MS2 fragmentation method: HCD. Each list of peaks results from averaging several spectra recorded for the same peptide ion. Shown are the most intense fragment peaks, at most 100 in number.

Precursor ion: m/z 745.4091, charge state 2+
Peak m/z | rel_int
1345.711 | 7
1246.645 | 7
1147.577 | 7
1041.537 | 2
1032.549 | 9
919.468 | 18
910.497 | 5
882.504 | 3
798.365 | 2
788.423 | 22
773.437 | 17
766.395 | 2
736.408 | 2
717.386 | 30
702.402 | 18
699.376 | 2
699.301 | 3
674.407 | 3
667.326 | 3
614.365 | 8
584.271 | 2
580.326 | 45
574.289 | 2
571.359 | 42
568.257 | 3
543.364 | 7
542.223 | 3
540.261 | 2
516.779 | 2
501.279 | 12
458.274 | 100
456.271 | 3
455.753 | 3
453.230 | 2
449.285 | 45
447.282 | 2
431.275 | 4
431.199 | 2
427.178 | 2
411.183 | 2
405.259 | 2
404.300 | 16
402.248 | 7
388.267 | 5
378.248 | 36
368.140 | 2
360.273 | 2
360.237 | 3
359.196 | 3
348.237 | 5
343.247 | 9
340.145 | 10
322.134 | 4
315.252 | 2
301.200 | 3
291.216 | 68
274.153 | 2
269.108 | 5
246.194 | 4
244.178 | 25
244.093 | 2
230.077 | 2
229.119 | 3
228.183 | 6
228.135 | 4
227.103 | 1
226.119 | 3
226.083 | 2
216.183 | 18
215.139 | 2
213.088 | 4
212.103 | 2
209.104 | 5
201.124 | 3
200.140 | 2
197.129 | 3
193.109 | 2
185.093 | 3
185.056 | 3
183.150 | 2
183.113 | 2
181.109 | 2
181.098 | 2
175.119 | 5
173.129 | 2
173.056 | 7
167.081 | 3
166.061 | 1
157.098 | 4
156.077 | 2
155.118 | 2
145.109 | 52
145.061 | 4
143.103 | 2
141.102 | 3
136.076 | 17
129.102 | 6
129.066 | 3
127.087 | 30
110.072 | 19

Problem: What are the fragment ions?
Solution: 291.216 [y1 +K[iTRAQ4plex]]; 378.248 [y2 +S]; 449.285 [y3 +A]; 580.326 [y4 +M]; 717.386 [y5 +H]; 359.196 [y5^2]; 788.423 [y6 +A]; 919.468 [y7 +M]; 1032.549 [y8 +L]; 516.779 [y8^2]; 1147.577 [y9 +D]; 574.289 [y9^2]; 1246.645 [y10 +V]; 244.178 [b1 +[iTRAQ4plex]-V]; 343.247 [b2 +V]; 458.274 [b3 +D]; 571.359 [b4 +L]; 702.402 [b5 +M]; 773.437 [b6 +A]; 910.497 [b7 +H]; 455.753 [b7^2]; 1041.537 [b8 +M]; 360.237 [y2-18]; 431.275 [y3-18]; 699.376 [y5-18]; 216.183 [a1]; 315.252 [a2]; 543.364 [a4]; 674.407 [a5]; 882.504 [a7]; 736.408 [precursor-18^2]; 181.109 [internal AH-28]; 201.124 [internal DL-28]; 209.104 [internal AH]; 229.119 [internal DL]; 269.108 [internal HM]; 340.145 [internal MAH]; 411.183 [internal AHMA]; 427.178 [internal HMAS]; 431.199 [internal DLMA]; 453.230 [internal LMAH]; 110.072 [immonium H]; 145.109 [cleaved tag]

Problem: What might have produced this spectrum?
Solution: [iTRAQ4plex]-VVDLMAHMASK[iTRAQ4plex]
Confidence in the match: firm

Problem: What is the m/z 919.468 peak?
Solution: Ion: y7. m/z: 919.468. Corresponds to the last 7 residues (MAHMASK), charge 1+.

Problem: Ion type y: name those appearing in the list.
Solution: y1, y2, y3, y4, y5, y6, y7, y8, y9 and y10.

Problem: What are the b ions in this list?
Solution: b1, b2, b3, b4, b5, b6, b7 and b8.